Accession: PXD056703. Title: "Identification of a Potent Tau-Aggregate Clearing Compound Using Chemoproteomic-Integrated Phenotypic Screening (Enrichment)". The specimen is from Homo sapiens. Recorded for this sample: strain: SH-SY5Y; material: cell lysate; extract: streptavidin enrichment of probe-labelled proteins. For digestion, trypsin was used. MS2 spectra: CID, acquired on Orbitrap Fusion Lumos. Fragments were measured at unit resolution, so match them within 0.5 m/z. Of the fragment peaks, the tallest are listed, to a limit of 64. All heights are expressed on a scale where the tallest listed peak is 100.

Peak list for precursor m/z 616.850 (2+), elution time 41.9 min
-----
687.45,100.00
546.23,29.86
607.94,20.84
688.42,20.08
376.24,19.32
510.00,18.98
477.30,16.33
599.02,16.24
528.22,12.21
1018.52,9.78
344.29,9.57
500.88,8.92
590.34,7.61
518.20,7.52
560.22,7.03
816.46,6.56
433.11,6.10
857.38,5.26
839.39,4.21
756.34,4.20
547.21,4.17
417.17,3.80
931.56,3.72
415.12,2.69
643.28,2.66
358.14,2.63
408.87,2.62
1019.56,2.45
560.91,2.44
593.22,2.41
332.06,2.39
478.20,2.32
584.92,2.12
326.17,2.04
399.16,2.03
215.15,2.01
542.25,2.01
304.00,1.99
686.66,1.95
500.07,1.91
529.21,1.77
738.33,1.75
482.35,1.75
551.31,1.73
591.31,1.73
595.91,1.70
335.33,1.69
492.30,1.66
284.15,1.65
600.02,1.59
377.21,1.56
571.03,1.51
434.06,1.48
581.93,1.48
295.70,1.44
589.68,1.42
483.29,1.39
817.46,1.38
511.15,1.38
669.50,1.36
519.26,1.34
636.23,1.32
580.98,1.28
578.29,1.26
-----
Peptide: ITSDEPLTK[+229.1629] (prob. 0.99)
Formula: C51[13C]4H94N11[15N]O19 | Share of listed intensity explained: 82% | Cleavages seen: 8 of 8 | Organism: Homo sapiens | Precursor neutral mass: 1231.685 Da
Fragment annotation:
215.15: b2
344.29: y4^2
376.24: y1
377.21: y1 iso1
399.16: b4-H2O
408.87: y5^2
417.17: b4
477.30: y2
478.20: y2 iso1
500.88: y7-H2O^2
510.00: y7^2
518.20: a5
528.22: b5-H2O
529.21: b5-H2O iso1
546.23: b5
547.21: b5 iso1
560.22: y8^2
590.34: y3
591.31: y3 iso1
607.94: parent-H2O^2
643.28: b6
687.45: y4
688.42: y4 iso1
756.34: b7
816.46: y5
817.46: y5 iso1
839.39: b8-H2O
857.38: b8
931.56: y6
1018.52: y7
1019.56: y7 iso1